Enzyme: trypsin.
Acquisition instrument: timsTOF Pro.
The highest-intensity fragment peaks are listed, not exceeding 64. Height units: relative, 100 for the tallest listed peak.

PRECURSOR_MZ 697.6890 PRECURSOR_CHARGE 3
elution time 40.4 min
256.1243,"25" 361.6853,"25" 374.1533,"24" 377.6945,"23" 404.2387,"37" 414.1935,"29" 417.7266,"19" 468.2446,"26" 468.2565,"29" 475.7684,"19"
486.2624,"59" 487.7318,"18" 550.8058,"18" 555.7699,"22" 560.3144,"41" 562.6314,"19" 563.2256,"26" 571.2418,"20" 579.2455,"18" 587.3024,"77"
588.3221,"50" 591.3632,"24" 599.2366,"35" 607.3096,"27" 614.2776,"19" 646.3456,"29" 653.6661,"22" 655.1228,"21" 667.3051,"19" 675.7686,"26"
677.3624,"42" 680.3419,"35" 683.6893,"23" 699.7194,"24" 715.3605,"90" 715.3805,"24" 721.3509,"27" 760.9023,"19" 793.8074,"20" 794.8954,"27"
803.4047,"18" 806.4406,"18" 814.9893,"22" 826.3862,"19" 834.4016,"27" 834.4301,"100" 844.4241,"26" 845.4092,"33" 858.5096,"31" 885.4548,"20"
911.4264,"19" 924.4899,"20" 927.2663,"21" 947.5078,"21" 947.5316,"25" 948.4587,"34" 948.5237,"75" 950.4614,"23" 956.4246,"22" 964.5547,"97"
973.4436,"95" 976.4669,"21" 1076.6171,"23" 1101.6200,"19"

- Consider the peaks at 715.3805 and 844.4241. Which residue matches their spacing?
  Subtraction gives 129.0436, which matches the residue mass of glutamate (E) (129.0426).

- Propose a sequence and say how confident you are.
  * DQLIHNLLK[Carbamyl]EEQTPQNK, 90%

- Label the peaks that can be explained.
  414.19 is y7-NH3(2+), 417.73 is b7(2+), 486.26 is y4, 550.81 is b9-H2O(2+), 587.30 is y5, 607.31 is b5, 677.36 is y11-NH3(2+), 680.34 is b11-NH3(2+), 715.38 is y6, 721.35 is b6, 794.90 is b13-NH3(2+), 803.40 is b13(2+), 806.44 is a7, 826.39 is y7-H2O, 834.43 is b7, 844.42 is y7, 924.49 is y15(2+), 947.53 is b8, 956.42 is y8-NH3, 973.44 is y8, 1101.62 is b9-NH3